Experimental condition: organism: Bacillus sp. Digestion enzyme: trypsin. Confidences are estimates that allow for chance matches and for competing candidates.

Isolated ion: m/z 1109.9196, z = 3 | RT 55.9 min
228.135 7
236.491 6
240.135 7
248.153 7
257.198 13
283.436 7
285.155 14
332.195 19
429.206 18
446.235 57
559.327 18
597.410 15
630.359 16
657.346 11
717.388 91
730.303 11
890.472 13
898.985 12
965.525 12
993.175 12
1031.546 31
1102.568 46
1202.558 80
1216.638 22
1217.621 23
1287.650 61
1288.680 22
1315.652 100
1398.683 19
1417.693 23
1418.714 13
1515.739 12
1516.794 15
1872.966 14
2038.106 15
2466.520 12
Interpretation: NVADGYAHNFLIKKGLAVEANASNISALNGQK
Confidence in the match: 90%
Calculated mass: 3326.7371 Da | Precursor error: -0.1 ppm | Matched intensity: 70% | Bonds covered: 12 of 31 | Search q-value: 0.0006
Interpreted peaks:
m/z 1315.652: b12
m/z 717.388: y7
m/z 1202.558: b11
m/z 1287.650: y13
m/z 446.235: y4
m/z 1102.568: y11
m/z 1031.546: y10
m/z 1216.638: y12
m/z 1398.683: y14-H2O
m/z 332.195: y3
m/z 559.327: y5
m/z 429.206: y4-NH3
m/z 630.359: y6
m/z 285.155: b3
m/z 257.198: internal KK
m/z 228.135: internal NI